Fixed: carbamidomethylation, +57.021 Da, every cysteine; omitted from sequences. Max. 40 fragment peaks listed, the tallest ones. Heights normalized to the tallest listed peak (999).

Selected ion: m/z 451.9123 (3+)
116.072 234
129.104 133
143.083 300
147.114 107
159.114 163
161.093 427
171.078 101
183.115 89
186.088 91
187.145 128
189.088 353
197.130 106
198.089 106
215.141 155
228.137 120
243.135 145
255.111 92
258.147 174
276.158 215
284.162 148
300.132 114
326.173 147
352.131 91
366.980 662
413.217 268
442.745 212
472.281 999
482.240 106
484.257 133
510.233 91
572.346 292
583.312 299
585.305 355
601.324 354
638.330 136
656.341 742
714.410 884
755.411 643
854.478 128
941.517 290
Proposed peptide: INGQSVVATAHEK - 0.99
Mods: none; Cleavages seen: 10 of 12; Organism: Homo sapiens; Neutral mass: 1352.715 Da; Residues whose order the peaks leave open: I1-N2, G3-Q4
Peak identities: 129.104 -> y1-H2O, 147.114 -> y1, 228.137 -> b2, 258.147 -> y2-H2O, 276.158 -> y2, 300.132 -> int NGQ, 413.217 -> b4, 482.240 -> b5-H2O, 484.257 -> y4, 585.305 -> y5, 638.330 -> y6-H2O, 656.341 -> y6, 755.411 -> y7, 854.478 -> y8, 941.517 -> b10

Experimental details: The sample under study is from Homo sapiens. MS2 fragmentation method: HCD.